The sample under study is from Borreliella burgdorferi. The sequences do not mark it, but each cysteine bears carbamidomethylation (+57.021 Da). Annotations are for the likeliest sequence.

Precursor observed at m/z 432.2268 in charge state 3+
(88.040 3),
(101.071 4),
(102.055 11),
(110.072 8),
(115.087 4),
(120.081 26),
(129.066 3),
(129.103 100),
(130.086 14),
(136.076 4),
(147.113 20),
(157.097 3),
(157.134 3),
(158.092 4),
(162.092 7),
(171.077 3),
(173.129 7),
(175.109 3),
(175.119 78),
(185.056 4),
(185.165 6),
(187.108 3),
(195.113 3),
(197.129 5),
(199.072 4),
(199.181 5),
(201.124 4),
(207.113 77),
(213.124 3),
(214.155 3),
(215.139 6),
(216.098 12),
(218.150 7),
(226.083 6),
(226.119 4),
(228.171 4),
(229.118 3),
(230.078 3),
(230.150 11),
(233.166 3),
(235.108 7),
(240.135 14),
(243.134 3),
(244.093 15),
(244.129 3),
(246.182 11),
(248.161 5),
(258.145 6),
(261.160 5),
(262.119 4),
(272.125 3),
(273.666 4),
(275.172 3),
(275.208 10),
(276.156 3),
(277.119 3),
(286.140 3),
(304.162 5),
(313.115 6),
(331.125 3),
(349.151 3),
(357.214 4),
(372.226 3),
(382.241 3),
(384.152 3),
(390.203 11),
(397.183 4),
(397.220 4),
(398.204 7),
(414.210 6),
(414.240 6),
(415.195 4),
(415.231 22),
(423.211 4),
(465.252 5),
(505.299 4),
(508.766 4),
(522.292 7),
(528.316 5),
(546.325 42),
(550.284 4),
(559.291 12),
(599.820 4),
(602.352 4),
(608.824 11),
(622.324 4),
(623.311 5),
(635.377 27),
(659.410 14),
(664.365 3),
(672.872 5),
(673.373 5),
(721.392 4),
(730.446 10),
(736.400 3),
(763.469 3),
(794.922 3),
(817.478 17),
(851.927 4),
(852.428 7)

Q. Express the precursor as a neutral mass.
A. 1293.659 Da, found by subtracting 1.00728 from the m/z and multiplying the difference by 3.

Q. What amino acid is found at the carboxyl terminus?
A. K, that is, lysine.

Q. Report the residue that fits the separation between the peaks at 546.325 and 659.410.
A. They sit 113.085 apart, and that matches leucine or isoleucine (L/I) (residue mass 113.084).

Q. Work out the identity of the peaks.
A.
129.103  y1-H2O
207.113  a2
546.325  y5
120.081  immonium F
147.113  y1
817.478  y8
130.086  y1-NH3
659.410  y6
102.055  immonium E
275.208  y2
730.446  y7
235.108  b2
313.115  internal NES-H2O
465.252  y9-NH3 2+
357.214  y7-NH3 2+
273.666  y5 2+
286.140  internal LN[+0.9840]G
272.125  internal N[+0.9840]GV
349.151  b3
331.125  internal NES

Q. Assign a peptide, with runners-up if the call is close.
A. SFNESALN[+0.9840]GVKK
Confidence: 99%

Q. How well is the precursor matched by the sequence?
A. +1.6 ppm, based on a calculated m/z of 432.2261.